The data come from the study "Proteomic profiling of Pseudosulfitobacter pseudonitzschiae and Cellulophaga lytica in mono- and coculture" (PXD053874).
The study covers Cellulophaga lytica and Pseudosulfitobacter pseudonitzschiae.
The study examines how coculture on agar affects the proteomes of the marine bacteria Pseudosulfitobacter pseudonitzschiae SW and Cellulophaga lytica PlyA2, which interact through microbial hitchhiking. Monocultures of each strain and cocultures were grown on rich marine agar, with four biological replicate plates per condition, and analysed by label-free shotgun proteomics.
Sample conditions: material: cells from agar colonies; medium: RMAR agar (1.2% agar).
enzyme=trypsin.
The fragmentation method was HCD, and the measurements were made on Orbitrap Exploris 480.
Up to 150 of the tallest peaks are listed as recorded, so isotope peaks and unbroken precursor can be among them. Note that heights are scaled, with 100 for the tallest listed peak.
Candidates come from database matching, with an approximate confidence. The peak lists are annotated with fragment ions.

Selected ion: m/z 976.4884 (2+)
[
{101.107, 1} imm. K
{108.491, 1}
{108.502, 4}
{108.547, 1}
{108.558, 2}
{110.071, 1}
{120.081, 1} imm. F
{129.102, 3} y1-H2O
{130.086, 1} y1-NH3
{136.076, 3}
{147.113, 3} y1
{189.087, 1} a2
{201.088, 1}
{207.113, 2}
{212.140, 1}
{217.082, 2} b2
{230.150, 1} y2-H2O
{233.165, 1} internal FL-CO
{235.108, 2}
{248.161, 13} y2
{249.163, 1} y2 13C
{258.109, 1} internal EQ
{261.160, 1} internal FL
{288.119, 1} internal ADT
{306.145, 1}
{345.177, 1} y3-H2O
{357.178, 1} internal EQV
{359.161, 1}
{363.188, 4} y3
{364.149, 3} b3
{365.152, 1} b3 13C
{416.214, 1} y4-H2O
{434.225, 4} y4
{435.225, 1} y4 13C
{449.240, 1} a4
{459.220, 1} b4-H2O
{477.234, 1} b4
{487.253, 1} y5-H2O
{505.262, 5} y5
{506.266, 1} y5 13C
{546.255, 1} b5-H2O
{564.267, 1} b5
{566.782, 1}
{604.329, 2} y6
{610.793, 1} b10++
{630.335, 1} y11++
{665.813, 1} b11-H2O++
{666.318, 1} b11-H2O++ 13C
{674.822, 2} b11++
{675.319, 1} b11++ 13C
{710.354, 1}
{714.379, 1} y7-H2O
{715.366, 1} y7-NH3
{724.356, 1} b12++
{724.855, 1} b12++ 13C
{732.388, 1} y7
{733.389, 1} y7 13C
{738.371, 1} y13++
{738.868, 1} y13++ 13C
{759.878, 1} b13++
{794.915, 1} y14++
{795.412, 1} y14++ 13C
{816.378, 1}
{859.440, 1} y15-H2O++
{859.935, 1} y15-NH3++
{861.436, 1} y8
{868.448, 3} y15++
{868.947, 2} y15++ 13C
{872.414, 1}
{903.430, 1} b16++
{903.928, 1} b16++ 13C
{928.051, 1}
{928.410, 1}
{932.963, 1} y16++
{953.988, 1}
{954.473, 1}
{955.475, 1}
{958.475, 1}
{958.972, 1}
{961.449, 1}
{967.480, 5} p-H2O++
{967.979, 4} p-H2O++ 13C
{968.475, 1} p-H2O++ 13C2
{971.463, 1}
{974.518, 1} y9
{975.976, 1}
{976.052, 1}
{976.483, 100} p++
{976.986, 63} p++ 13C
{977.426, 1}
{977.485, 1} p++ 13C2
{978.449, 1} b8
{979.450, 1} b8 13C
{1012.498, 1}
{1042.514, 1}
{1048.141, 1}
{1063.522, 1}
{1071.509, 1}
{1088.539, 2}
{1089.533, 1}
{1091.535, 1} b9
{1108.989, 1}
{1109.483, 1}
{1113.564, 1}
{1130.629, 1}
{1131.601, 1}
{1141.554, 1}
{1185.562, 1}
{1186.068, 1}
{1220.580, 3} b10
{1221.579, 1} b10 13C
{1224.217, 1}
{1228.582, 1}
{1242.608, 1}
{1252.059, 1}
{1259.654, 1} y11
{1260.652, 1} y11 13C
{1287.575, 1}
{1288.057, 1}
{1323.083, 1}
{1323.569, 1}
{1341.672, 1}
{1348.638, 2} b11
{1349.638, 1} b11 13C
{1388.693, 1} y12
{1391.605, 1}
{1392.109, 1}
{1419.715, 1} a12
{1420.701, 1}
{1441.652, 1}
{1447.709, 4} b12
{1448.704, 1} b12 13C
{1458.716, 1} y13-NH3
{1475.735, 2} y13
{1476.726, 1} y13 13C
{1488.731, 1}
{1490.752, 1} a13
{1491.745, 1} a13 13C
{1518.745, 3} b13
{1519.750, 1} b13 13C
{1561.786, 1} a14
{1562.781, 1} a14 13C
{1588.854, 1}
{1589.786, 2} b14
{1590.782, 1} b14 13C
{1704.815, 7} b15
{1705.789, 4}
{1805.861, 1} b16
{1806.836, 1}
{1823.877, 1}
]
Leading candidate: SEFLSEERLEQVAADTK (prob. 0.99)
Monoisotopic mass: 1950.9535 Da
Precursor mass error: +4.5 ppm
Intensity explained: 88%
Protein match: Malate dehydrogenase (mdh, F0RGC3)
Location: 195-211
Organism: Cellulophaga lytica